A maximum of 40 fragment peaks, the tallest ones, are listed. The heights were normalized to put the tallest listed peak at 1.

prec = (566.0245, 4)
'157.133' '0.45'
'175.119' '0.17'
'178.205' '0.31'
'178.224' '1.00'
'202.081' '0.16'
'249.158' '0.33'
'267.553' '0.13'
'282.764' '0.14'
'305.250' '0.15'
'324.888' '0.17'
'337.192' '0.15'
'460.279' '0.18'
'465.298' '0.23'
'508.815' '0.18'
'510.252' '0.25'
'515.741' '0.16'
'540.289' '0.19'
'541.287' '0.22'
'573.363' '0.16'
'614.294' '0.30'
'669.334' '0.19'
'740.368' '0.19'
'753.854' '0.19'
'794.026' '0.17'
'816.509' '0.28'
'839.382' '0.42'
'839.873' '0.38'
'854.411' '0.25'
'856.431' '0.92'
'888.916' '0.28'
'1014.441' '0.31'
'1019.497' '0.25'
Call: ALQATVGNSYK(gg)C(cam)NAEEHVR, 0.99
Monoisotopic mass: 2260.0655 Da
Intensity explained: 30%
Bond coverage: 9 of 18
Protein: Lysosome-associated membrane glycoprotein 1 (LAMP1, P11279)
Fragment annotation:
175.119	y1
540.289	y4
669.334	y5
740.368	y6
854.411	y7
1014.441	y8
753.854	y11^2
839.382	y13^2
888.916	y14^2
157.133	a2

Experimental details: Sample: Homo sapiens. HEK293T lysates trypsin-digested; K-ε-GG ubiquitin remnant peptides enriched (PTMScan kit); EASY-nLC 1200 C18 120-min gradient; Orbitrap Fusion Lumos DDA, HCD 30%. Recorded for this sample: strain: HEK293T; material: cells; genotype: mysterin RING finger and RZ finger mutant (H4014N/H4509A) overexpression; extract: K-ε-GG ubiquitin remnant peptide enrichment. Proteolytic enzyme: trypsin. Instrument = Orbitrap Fusion Lumos; fragmentation = HCD.